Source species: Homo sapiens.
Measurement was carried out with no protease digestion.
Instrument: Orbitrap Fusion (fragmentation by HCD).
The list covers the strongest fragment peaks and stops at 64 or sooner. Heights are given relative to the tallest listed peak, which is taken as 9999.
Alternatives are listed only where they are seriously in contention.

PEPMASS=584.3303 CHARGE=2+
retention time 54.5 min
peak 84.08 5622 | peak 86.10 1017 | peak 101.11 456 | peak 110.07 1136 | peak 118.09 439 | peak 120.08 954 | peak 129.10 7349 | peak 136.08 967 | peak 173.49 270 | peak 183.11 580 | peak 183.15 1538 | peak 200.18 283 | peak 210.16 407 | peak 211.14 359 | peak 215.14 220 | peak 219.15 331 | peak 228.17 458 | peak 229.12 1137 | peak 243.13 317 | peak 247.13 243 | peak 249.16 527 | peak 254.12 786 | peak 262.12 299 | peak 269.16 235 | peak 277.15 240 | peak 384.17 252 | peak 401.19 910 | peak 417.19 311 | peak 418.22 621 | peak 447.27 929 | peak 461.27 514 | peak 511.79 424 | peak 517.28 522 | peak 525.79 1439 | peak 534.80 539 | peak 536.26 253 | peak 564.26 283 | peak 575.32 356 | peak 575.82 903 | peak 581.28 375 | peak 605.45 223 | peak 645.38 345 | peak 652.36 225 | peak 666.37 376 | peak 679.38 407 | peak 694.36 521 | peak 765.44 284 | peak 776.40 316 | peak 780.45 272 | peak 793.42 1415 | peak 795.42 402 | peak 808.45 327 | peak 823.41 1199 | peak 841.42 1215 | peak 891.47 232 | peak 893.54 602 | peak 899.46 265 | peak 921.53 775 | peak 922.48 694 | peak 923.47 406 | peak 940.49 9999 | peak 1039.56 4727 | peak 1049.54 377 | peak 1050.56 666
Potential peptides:
- KVFNRYLEV, 99%
Molecular formula: C55H86N14O14
Precursor mass error: +1.1 ppm
Intensity explained: 63%
Cleavages seen: 8 of 8
Protein: Serine/threonine-protein phosphatase 2A activator (PTPA, Q15257)
Protein positions: 218-226
Taxon: Homo sapiens
Measured neutral mass: 1166.646 Da
Stretches of unproven order: none
Peak labels:
118.09 → y1 +V
247.13 → y2 +E
679.38 → y5 +RYL
793.42 → y6 +N
940.49 → y7 +F
1039.56 → y8 +V
228.17 → b2 +KV
645.38 → b5 +FNR
808.45 → b6 +Y
921.53 → b7 +L
461.27 → b7++
525.79 → b8++ +E
229.12 → y2-H2O
776.40 → y6-NH3
922.48 → y7-H2O
923.47 → y7-NH3
210.16 → b2-H2O
211.14 → b2-NH3
101.11 → a1
200.18 → a2
780.45 → a6
893.54 → a7
575.32 → prec-H2O++
575.82 → prec-NH3++
215.14 → LE-CO internal
243.13 → LE internal
249.16 → YL-CO internal
262.12 → FN internal
277.15 → YL internal
418.22 → FNR internal
581.28 → FNRY internal
84.08 → K-NH3 immonium
86.10 → L/I immonium
120.08 → F immonium
136.08 → Y immonium